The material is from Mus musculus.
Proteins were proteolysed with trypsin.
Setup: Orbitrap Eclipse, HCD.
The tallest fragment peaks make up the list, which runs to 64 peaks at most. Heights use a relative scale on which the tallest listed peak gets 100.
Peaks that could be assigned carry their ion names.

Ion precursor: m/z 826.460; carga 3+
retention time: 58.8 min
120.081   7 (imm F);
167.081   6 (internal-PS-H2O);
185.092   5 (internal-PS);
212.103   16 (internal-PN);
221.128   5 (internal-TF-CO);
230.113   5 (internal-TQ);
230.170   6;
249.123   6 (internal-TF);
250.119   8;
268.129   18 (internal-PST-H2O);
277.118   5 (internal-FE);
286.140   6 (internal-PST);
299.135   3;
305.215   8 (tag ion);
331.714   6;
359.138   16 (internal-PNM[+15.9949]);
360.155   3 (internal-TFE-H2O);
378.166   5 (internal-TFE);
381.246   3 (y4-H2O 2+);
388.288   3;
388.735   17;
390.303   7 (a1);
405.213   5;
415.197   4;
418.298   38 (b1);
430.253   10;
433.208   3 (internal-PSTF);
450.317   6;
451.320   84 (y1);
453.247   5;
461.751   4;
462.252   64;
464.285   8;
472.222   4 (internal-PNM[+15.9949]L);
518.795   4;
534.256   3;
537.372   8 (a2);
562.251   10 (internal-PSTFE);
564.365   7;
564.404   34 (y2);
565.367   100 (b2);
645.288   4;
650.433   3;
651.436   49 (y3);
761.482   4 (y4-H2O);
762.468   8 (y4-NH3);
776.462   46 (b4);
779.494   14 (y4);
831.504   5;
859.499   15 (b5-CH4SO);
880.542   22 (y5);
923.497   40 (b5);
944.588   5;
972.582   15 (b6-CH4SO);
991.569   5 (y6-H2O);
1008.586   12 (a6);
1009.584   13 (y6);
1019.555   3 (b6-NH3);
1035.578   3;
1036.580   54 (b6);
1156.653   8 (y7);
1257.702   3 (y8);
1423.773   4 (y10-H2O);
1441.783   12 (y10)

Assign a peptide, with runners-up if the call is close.
- [+304.2071]-LFPNM[+15.9949]LPSTFETQSIK[+304.2071] (0.99)

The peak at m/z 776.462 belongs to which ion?
m/z 776.462: b4, the first 4 residues (LFPN), charge 1+.

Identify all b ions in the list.
b1, b2, b4, b5 and b6.